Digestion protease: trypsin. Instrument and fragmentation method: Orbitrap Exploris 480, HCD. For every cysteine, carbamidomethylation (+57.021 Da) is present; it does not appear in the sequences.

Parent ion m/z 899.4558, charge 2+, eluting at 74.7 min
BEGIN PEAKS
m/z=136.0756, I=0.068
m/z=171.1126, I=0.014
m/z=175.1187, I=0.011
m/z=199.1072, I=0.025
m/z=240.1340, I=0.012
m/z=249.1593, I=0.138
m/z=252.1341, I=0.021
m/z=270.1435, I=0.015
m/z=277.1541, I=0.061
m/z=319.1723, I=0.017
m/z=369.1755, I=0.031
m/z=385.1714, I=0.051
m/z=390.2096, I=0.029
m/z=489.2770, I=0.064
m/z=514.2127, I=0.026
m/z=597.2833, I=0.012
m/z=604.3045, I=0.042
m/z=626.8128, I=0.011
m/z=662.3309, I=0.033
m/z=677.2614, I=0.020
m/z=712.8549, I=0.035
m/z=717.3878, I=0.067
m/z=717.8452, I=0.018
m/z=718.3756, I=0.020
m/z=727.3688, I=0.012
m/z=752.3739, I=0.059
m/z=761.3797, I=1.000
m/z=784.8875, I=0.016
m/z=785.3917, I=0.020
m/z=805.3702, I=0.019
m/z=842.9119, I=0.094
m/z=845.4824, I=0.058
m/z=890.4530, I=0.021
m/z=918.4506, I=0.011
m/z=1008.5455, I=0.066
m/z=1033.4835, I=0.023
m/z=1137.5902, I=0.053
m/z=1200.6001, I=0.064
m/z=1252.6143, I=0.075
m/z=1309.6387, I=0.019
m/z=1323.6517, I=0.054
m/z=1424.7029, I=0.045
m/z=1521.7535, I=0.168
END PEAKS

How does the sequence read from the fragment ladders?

The precursor at m/z 899.4558, charge 2+, has a neutral mass of 1796.897 Da.

Series: y; read from: C-terminus; start: water plus a proton (19.018):
y1 175.1187: +156.1009 = R
y3 319.1723: +144.0536 = a gap consistent with G + S
y4 390.2096: +71.0373 = A
y5 489.2770: +99.0674 = V
y6 604.3045: +115.0275 = D
y7 717.3878: +113.0833 = L/I
y8 845.4824: +128.0946 = K
y9 1008.5455: +163.0631 = Y
y10 1137.5902: +129.0447 = E
y11 1252.6143: +115.0241 = D
y12 1323.6517: +71.0374 = A
y13 1424.7029: +101.0512 = T
y14 1521.7535: +97.0506 = P
Last y ion to MH+: 276.15 = a gap consistent with L/I + Y

Stepping through the b ions from the N-terminus, beginning from a proton (1.007):
b2 277.1541: +276.1468 = a gap consistent with L/I + Y
b(n) 1309.6387: +1032.4846 = unidentified residues

These steps get as far as {276.1468}PTADEYKLDVA{144.0536}R, leaving the gaps open. Read L as L or I.

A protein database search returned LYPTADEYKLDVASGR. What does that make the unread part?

The gap of 276.1468 is LY, calculated 276.147.
The gap of 144.0536 is SG, calculated 144.053.
Whole peptide: calculated 1796.894 Da, measured 1796.897.

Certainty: very high
Marked peaks: Y immonium (136.0756) | internal VA (171.1126) | y_1+ (175.1187) | internal PT (199.1072) | a_2+ (249.1593) | internal PTA-H2O (252.1341) | internal PTA (270.1435) | b_2+ (277.1541) | y_3+ (319.1723) | internal PTAD (385.1714) | y_4+ (390.2096) | y_5+ (489.2770) | internal PTADE (514.2127) | y_6+ (604.3045) | y_11++ (626.8128) | y_12++ (662.3309) | y_13++ (712.8549) | y_7+ (717.3878) | y_14-H2O++ (752.3739) | y_14++ (761.3797) | y_15++ (842.9119) | y_8+ (845.4824) | prec-H2O++ (890.4530) | y_9+ (1008.5455) | y_10+ (1137.5902) | y_11+ (1252.6143) | b_11+ (1309.6387) | y_12+ (1323.6517) | y_13+ (1424.7029) | y_14+ (1521.7535)